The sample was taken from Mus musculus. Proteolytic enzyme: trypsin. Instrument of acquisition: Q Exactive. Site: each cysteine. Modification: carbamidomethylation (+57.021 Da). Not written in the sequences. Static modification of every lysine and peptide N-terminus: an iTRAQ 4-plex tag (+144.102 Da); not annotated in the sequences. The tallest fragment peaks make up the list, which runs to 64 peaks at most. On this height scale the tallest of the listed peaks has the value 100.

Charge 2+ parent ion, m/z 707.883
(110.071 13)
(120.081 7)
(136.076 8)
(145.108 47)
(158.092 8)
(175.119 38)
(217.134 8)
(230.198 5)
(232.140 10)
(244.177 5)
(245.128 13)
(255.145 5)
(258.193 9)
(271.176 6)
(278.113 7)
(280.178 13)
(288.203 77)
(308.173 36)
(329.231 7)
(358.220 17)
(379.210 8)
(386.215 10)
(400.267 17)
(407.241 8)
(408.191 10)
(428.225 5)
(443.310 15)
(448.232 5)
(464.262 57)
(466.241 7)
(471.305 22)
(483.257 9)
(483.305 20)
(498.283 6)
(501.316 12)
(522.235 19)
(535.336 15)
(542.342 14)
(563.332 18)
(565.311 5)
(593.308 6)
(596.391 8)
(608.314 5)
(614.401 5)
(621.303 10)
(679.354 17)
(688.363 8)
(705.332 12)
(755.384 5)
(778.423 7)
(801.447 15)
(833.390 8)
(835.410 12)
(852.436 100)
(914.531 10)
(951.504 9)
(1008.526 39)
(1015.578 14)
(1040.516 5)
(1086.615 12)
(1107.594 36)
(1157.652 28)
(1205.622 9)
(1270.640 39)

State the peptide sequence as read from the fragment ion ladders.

Precursor m/z 707.883, charge 2+, neutral mass 1413.751 Da.

y ions read from the C-terminal end; the starting point is water plus a proton (19.018):
y1 175.119: +156.101 = R
y2 232.140: +57.021 = G
y? 608.314: +376.174 = an open gap
y? 755.384: +147.070 = F
y? 852.436: +97.052 = P
y? 951.504: +99.068 = V
y? 1008.526: +57.022 = G
y? 1107.594: +99.068 = V
Interval from the last y ion to the full peptide (MH+): 307.16 = Y with the terminal +144.10

From the N-terminus, the b series, with one proton (1.007) as its origin:
b1 308.173: +307.166 = Y with the terminal +144.10
b2 407.241: +99.068 = V
b3 464.262: +57.021 = G
b4 563.332: +99.070 = V

What the steps support is YVGVPF[376.174 Da]GR; they leave the rest open.

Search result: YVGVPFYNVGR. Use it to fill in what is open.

YNV accounts for the 376.174 gap (calc. 376.175).
Total: 1413.753 Da calculated, 1413.751 Da from the precursor.

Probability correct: 99%
Fragment annotation: 175.119 is y1, 232.140 is y2, 608.314 is y5, 755.384 is y6, 852.436 is y7, 951.504 is y8, 1008.526 is y9, 1107.594 is y10, 308.173 is b1, 407.241 is b2, 464.262 is b3, 563.332 is b4, 158.092 is y1-NH3, 428.225 is y4-NH3, 835.410 is y7-NH3, 280.178 is a1, 535.336 is a4, 408.191 is internal PFY, 522.235 is internal PFYN, 621.303 is internal PFYNV, 120.081 is immonium F, 136.076 is immonium Y, 145.108 is tag ion